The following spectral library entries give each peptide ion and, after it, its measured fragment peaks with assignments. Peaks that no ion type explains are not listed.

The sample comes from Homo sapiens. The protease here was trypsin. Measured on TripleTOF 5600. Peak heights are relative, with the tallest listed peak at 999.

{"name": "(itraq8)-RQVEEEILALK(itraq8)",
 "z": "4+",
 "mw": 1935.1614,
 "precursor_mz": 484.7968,
 "mass": [451.317,1075.570,1188.661,1047.570,564.395,635.435,946.533,817.486,651.383,918.531,102.055,572.347,461.310,1160.657,1372.764,789.493],
 "intensity": [999,329,327,257,234,175,97,76,73,73,72,68,58,50,45,24],
 "ion": ["y_1","b_6","b_7","a_6","y_2","y_3","b_5","b_4","b_8^2+","a_5","imm. E","b_2-NH3","b_1","a_7","b_9","a_4"]}
Estimated probability: 99%

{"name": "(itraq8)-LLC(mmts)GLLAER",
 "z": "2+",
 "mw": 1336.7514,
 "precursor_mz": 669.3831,
 "mass": [1337.753,920.465,418.296,175.120,807.381,531.374,305.212,320.111,850.470,737.399,488.284,390.299,658.397,287.134,963.567,375.202,822.492,503.382,680.375],
 "intensity": [999,186,180,117,104,70,62,58,57,57,33,31,30,28,27,25,23,19,15],
 "ion": ["p","y_8","b_1","y_1","y_7","b_2","intact tag","int LC(mmts)G","b_5","b_4","y_4","a_1","y_6","y_2-NH3","b_6","y_3","a_5","a_2","b_3"]}
Estimated probability: 99%

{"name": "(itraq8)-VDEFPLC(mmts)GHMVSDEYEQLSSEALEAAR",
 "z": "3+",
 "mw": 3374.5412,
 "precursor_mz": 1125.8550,
 "mass": [404.285,110.072,795.411,317.189,846.426,890.916,933.457,1303.628,136.078,421.168,519.314,630.362,1595.733,559.316,674.817,1005.558,1154.563,1174.602,1211.567],
 "intensity": [999,881,756,624,624,500,500,500,375,375,375,375,375,250,250,250,250,250,180],
 "ion": ["b_1","imm. H","b_4","y_3","y_8","b_13^2+","y_9","y_12","imm. Y","int YEQ","b_2","y_6","y_14","y_5","b_9^2+","b_6","b_7","y_11","b_8"]}
Estimated probability: 99%